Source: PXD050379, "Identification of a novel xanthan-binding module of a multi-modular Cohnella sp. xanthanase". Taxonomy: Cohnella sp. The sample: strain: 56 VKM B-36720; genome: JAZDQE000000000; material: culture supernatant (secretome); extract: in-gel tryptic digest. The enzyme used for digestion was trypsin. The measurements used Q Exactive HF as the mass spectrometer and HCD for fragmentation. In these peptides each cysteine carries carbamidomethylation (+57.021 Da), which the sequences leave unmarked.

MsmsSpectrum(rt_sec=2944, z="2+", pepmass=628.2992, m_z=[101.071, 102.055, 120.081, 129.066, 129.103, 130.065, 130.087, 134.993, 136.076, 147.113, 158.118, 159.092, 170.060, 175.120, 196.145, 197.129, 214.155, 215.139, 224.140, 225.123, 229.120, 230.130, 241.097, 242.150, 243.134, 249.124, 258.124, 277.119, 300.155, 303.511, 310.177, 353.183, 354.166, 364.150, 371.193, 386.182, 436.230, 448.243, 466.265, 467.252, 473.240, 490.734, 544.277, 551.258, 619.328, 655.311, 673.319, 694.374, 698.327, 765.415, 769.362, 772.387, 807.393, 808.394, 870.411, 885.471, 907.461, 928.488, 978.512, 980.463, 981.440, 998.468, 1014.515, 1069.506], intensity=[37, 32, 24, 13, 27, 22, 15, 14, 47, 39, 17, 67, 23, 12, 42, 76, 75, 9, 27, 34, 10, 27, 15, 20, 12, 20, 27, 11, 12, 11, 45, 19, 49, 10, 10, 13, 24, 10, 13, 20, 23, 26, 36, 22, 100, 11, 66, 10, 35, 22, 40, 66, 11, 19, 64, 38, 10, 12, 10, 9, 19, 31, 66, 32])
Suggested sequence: WAQTAFDNFR
Chance of being right: 0.99
Mods: none
Calculated monoisotopic mass: 1254.5782 Da
Precursor mass error: +4.5 ppm
Explained intensity: 28%
Cleavages seen: 8 of 9
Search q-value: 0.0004
Measured neutral mass: 1254.584 Da
Marked peaks: 159.092 imm. W, 870.411 y7, 769.362 y6, 101.071 imm. Q, 698.327 y5, 1069.506 y9, 998.468 y8, 230.130 a2, 258.124 b2, 490.734 y8-H2O 2+, 436.230 y3, 120.081 imm. F, 551.258 y4, 981.440 y8-NH3, 386.182 b3, 175.120 y1, 980.463 y8-H2O
Apparently also in the isolation window: QIELVEAYYK (2+), giving 147.113 y1, 242.150 b2, 310.177 y2, 371.193 b3, 473.240 y3, 544.277 y4, 673.319 y5, 772.387 y6, 885.471 y7, 1014.515 y8